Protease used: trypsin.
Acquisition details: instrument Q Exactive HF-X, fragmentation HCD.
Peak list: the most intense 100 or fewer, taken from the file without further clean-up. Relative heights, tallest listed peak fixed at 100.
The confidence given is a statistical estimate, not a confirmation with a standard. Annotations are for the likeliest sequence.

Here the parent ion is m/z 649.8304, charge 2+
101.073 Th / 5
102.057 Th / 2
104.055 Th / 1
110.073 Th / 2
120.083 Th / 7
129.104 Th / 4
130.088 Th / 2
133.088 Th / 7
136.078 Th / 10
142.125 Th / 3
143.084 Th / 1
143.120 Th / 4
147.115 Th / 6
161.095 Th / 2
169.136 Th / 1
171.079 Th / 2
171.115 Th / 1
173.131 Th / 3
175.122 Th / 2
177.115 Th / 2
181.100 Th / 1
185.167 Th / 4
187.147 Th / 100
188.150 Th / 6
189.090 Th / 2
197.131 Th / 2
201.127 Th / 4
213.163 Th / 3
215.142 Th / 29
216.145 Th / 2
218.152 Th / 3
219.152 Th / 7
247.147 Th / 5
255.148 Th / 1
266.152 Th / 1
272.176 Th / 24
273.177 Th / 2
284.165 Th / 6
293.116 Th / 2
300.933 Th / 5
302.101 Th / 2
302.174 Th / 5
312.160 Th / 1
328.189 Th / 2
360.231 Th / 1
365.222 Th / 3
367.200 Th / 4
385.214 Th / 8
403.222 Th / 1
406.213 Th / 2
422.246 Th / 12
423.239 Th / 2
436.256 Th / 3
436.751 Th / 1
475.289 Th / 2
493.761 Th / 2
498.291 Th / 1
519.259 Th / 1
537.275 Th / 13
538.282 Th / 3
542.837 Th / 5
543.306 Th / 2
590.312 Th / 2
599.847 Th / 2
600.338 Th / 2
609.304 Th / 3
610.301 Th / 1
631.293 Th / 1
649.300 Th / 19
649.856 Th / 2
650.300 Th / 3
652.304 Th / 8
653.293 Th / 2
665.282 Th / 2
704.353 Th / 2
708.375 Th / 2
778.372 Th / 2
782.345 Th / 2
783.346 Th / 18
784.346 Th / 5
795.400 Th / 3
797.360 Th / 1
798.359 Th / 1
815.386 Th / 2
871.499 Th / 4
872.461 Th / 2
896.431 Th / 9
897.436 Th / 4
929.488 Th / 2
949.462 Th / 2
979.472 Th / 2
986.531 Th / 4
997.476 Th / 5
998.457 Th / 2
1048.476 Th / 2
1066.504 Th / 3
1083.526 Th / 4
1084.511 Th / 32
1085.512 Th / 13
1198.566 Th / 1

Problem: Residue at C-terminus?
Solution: Lysine, written K.

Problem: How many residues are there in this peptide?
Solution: The peptide is 12 residues long.

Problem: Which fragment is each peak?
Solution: 147.115 y1, 218.152 y2, 365.222 y3, 422.246 y4, 537.275 y5, 652.304 y6, 783.346 y7, 896.431 y8, 997.476 y9, 1084.511 y10, 215.142 b2, 302.174 b3, 403.222 b4, 129.104 y1-H2O, 130.088 y1-NH3, 201.127 y2-NH3, 979.472 y9-H2O, 1066.504 y10-H2O, 197.131 b2-H2O, 284.165 b3-H2O, 385.214 b4-H2O, 187.147 a2, 161.095 internal ST-CO, 171.079 internal ST-H2O, 189.090 internal ST, 104.055 Imm-M, 120.083 Imm-F, 188.150 a2 iso1, 216.145 b2 iso1, 538.282 y5 iso1, 784.346 y7 iso1, 897.436 y8 iso1, 1085.512 y10 iso1

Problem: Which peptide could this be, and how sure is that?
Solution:
1. TISTIMDN[Deamidated]GFAK (very strong)

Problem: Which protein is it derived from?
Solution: YlxQ-related RNA-binding protein (MX635_05835, A0AAW8R8Z3, Carnobacterium divergens), residues 83 to 94; the same sequence is also encoded elsewhere (other genes: 1).

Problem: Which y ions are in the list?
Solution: y1, y2, y3, y4, y5, y6, y7, y8, y9 and y10.